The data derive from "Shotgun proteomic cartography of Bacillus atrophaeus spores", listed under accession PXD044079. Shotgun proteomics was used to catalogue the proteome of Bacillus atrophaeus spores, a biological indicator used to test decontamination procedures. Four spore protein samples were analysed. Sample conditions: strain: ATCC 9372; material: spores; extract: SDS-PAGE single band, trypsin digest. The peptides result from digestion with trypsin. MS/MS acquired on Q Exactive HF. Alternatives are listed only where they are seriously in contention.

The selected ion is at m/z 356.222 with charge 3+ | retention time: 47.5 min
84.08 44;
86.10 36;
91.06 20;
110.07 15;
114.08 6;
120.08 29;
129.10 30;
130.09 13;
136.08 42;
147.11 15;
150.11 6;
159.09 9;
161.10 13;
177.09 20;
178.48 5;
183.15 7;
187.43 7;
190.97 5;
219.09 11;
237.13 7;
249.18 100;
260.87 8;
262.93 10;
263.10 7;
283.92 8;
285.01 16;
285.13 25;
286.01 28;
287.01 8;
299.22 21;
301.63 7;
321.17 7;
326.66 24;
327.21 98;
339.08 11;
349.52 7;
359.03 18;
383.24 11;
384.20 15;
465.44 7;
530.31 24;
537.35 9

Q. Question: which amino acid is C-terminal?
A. Residue: lysine (K).

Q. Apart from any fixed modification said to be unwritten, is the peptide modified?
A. No, none to report.

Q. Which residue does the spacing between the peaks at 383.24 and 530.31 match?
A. Between the peaks lies a gap of 147.07, matching phenylalanine (F), for which the residue mass is 147.07.

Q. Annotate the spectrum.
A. Imm-K-NH3 = 84.08, Imm-L/I = 86.10, Imm-H = 110.07, Imm-F = 120.08, y1-H2O = 129.10, y1-NH3 = 130.09, y1 = 147.11, a3 = 299.22, b3 = 327.21, y3 = 383.24, internal FHV = 384.20, y4 = 530.31, b5 = 537.35

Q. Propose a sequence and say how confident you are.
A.
  RGIPIFHVK, probability 0.98